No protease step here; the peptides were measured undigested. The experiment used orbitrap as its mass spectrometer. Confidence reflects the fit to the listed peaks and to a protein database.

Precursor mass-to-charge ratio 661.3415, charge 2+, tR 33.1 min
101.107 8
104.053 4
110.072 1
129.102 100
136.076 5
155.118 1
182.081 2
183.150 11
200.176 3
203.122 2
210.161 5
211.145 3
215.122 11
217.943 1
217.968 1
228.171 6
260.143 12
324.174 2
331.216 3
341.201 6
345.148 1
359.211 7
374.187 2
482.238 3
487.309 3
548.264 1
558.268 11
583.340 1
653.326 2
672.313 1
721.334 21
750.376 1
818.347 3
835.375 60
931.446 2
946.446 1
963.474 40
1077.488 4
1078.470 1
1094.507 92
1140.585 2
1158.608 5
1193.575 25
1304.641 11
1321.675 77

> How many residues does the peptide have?
A total of 10 residues.

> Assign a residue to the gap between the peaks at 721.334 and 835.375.
gap=114.041; residue=asparagine (N); residue mass=114.043

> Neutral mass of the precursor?
Subtract 1.00728 from the m/z and multiply the result by 2: 1320.668 Da.

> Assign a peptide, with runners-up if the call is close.
KVMKNYGRYY - 99%

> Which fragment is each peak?
101.107 a_1, 104.053 Imm-M, 136.076 Imm-Y, 182.081 y_1, 200.176 a_2, 210.161 b_2-H2O, 211.145 b_2-NH3, 228.171 b_2, 260.143 MK internal, 331.216 a_3, 341.201 b_3-H2O, 345.148 y_2, 359.211 b_3, 374.187 MKN internal, 482.238 y_7^2, 487.309 b_4, 558.268 y_4, 583.340 b_5-H2O, 721.334 y_5, 818.347 y_6-NH3, 835.375 y_6, 946.446 y_7-NH3, 963.474 y_7, 1077.488 y_8-NH3, 1094.507 y_8, 1140.585 b_9, 1193.575 y_9, 1321.675 precursor

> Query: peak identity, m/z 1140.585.
Assignment for m/z 1140.585: b_9, i.e. the first 9 residues (KVMKNYGRY), charge 1+.

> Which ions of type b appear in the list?
b2, b3, b4 and b9.

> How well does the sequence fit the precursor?
Calc. m/z 661.3397, error +2.7 ppm.

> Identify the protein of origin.
Gamma-glutamyl hydrolase (GGH, Q92820), residues 46 to 55.